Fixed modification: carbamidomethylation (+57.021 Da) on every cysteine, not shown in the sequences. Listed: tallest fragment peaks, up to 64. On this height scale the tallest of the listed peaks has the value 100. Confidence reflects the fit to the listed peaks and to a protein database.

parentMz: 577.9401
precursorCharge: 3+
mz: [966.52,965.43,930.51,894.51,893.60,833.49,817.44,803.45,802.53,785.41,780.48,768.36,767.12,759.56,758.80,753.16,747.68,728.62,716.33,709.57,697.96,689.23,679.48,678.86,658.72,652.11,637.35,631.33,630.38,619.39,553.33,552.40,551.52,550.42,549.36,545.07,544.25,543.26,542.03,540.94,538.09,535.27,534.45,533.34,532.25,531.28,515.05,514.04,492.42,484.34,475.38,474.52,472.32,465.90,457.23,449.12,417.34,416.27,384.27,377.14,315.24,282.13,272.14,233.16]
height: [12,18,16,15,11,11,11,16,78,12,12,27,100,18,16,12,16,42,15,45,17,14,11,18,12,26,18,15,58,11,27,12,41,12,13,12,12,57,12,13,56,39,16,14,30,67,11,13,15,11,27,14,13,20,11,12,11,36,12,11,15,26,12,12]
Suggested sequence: KAN[Deamidated]DGEWYHVDIQR
Confidence: probable
Formula: C76H110N22O25; Monoisotopic mass: 1730.8012 Da; Precursor error: -1.6 ppm; Explained intensity: 46%; Bond coverage: 9 of 13; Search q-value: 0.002; Order taken from the database: G5-W7, I12-R14
Assigned peaks:
315.24	b3
384.27	y6^2
416.27	y3
417.34	y3+i
465.90	y7^2
531.28	y4
532.25	y4+i
535.27	y13^3
551.52	b9^2
630.38	y5
631.33	y5+i
652.11	y10^2
658.72	b11^2
709.57	y11^2
767.12	y12^2
802.53	y13^2
930.51	y7
965.43	b8
966.52	b8+i

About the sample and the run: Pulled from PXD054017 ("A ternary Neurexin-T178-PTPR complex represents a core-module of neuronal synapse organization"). Species listed for the study: Mus musculus and Rattus norvegicus. Conditions of this sample: material: brain membrane fraction; treatment: affinity purification with anti-NRX1-3; method: Orbitrap Elite, CID top10. Digested with trypsin. Fragment m/z values are accurate only to about 0.5.